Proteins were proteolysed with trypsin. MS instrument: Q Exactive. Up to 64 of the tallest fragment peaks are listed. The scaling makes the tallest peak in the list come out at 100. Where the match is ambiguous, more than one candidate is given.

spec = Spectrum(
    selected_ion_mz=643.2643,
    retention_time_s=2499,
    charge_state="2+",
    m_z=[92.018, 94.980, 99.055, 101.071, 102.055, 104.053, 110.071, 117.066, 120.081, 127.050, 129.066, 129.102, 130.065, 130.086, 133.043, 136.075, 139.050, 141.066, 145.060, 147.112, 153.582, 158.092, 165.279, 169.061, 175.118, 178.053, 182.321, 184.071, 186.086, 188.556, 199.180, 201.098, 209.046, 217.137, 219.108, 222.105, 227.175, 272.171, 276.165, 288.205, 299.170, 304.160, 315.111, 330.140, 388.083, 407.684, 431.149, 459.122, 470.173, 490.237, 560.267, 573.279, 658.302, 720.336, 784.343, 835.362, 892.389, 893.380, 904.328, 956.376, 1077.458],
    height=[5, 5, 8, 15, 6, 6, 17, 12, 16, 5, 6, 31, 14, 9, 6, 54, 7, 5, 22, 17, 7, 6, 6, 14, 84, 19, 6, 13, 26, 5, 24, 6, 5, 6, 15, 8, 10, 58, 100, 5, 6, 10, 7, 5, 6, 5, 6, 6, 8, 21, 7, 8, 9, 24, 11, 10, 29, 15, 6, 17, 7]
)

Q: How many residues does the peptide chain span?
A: Its length is 11 residues.

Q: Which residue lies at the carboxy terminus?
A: The residue is arginine (R).

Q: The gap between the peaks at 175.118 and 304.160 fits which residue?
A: gap=129.042; residue=glutamate (E); residue mass=129.043

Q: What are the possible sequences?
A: GSGQGDFM(ox)WER
Certainty: near certain, 99%

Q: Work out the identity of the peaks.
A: y1 = 175.118 | y7-CH4SO = 892.389 | b2 = 145.060 | y3 = 490.237 | immonium F = 120.081 | immonium Q = 101.071 | b3-H2O = 184.071 | a2 = 117.066 | y5 = 784.343 | y2 = 304.160 | y4-CH4SO = 573.279 | immonium E = 102.055 | y1-NH3 = 158.092 | immonium M = 104.053 | b4 = 330.140 | b2-H2O = 127.050